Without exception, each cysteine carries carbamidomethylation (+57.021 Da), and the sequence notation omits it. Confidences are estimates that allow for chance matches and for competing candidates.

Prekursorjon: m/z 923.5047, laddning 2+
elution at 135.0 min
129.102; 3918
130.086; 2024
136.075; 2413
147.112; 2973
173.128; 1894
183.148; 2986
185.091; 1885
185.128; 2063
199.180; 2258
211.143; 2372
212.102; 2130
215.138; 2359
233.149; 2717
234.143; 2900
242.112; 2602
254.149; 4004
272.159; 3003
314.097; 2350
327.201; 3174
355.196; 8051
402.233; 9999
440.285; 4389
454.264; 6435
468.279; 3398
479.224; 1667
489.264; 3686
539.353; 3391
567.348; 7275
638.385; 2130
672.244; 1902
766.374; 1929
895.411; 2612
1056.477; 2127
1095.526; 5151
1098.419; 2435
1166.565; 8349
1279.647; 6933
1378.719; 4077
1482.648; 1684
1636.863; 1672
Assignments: 129.102 (y1-H2O); 130.086 (y1-NH3); 136.075 (imm Y); 147.112 (y1); 183.148 (a2); 185.091 (int(PS)); 185.128 (int(IA)); 211.143 (b2); 234.143 (y2); 242.112 (int(PSG)); 254.149 (int(IAS-H2O)); 272.159 (int(IAS)); 327.201 (a4); 355.196 (b4); 402.233 (y4); 440.285 (a5); 454.264 (int(PSGLV)); 468.279 (b5); 489.264 (y5); 539.353 (a6); 567.348 (b6); 766.374 (y7); 895.411 (y8); 1095.526 (y10); 1166.565 (y11); 1279.647 (y12); 1378.719 (y13)
Proposed peptide: LPSGLVIASLENYSPASK
ID confidence: 99%
Modifications: none
Explained intensity: 80%
Protein's organism: Sparus aurata
Observed mass: 1844.995 Da
Order taken from the database: L1-P2, S3-G4, S9-L10, N12-Y13, P15-A16

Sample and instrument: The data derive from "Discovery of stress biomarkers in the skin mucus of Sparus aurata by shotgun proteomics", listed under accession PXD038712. The sample was prepared from Sparus aurata. Sample conditions: material: skin mucus; treatment: hypoxia. Digestion protease: trypsin. Note that the instrument was Q Exactive.